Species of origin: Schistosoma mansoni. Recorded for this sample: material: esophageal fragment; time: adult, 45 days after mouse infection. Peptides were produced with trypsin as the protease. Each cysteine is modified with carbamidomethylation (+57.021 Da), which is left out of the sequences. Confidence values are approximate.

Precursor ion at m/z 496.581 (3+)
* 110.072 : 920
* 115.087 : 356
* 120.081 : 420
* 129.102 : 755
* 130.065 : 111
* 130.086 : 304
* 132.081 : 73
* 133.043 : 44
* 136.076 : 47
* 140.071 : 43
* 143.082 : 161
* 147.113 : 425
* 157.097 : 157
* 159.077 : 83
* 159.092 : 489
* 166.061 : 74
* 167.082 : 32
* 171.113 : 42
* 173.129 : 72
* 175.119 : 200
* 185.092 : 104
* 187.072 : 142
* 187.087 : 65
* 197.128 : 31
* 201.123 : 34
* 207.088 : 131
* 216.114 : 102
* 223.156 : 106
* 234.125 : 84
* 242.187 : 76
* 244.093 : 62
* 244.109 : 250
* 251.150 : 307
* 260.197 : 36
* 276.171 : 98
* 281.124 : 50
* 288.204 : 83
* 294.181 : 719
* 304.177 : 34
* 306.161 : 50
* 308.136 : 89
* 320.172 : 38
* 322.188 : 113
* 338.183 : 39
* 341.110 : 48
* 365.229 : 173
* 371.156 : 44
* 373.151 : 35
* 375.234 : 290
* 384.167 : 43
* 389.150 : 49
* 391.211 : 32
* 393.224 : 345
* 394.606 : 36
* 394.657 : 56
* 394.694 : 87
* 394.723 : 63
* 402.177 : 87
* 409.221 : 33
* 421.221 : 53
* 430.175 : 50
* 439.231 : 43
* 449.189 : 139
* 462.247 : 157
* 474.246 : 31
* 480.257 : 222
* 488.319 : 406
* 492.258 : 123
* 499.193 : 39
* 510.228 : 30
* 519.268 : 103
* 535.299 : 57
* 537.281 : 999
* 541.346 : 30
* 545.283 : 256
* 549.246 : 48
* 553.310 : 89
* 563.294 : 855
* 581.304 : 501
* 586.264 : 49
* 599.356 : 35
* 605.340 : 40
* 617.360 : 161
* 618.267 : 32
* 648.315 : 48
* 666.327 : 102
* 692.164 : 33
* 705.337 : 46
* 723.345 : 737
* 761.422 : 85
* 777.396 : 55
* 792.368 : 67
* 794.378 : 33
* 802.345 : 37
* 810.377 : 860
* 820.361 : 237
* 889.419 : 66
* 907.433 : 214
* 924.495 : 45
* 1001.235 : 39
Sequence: AALHSTPSGEGWFK (prob. 99%)
Chemical formula: C68H98N18O20; Theoretical neutral mass: 1486.7205 Da; Protein: Putative vacuolar protein sorting 26, vps26 (A0A3Q0KV65)
Interpreted peaks: 147.11 y1; 294.18 y2; 537.28 y4; 666.33 y5; 723.35 y6; 810.38 y7; 907.43 y8; 143.08 b2; 393.22 b4; 480.26 b5; 581.30 b6; 129.10 y1-18; 130.09 y1-17; 276.17 y2-18; 519.27 y4-18; 648.32 y5-18; 705.34 y6-18; 792.37 y7-18; 889.42 y8-18; 462.25 b5-18; 563.29 b6-18; 115.09 a2; 365.23 a4; 553.31 a6; 157.10 internal PS-28; 159.08 internal GE-28; 167.08 internal PS-18; 185.09 internal PS; 187.07 internal GE; 216.11 internal GW-28; 223.16 internal LH-28; 244.09 internal GEG; 244.11 internal GW; 251.15 internal LH; 320.17 internal LHS-18; 322.19 internal ALH; 338.18 internal LHS; 371.16 internal PSGE; 373.15 internal EGW; 409.22 internal ALHS; 430.18 internal GEGW; 439.23 internal LHST; 110.07 immonium H; 120.08 immonium F; 159.09 immonium W
Likely also present: LKLNQDCELSIR/3 at m/z 496.93, with 175.12 y1; 242.19 b2; 288.20 y2; 375.23 y3; 488.32 y4; 617.36 y5; 777.40 y6